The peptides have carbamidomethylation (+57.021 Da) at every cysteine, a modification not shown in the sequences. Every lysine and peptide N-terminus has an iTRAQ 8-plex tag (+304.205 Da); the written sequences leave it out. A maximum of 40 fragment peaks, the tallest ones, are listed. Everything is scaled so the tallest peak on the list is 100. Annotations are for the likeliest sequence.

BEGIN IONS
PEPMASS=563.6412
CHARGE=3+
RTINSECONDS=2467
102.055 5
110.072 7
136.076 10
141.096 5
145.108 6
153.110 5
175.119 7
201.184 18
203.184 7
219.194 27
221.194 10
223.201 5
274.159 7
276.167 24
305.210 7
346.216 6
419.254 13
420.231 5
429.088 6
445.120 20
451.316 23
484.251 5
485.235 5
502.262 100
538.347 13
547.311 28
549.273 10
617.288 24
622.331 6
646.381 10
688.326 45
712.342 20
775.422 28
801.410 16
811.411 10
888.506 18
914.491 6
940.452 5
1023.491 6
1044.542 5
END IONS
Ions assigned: y1 (175.12), y2 (276.17), y4 (502.26), y5 (617.29), y6 (688.33), y7 (801.41), y8 (914.49), b1 (419.25), b2 (547.31), b3 (646.38), b4 (775.42), b5 (888.51), y4-H2O (484.25), y4-NH3 (485.24), Imm-E (102.06), tag ion (305.21)
What it could be:
#1 NQVELIADPETR	firm, 99%
Mods: only the fixed ones
Calculated mass: 1687.9048 Da
Precursor mass error: -1.8 ppm
Explained intensity: 58%
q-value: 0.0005
Source protein: Polynucleotide kinase 3'-phosphatase (Pnkp, A0A0G2JUH4)
Location: 49-60
Measured neutral mass: 1687.902 Da
Residues the ladder does not order: P9-E10

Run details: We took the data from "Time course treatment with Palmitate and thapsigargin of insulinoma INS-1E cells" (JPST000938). Sample organism: Rattus rattus. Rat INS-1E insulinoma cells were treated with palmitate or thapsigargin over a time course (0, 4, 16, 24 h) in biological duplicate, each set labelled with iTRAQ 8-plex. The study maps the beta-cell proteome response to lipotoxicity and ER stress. Sample details: material: INS-1E insulinoma cells; strain: INS-1E. Proteolytic enzyme: trypsin. The mass spectrometer used was LTQ Orbitrap Velos, with HCD as the fragmentation method.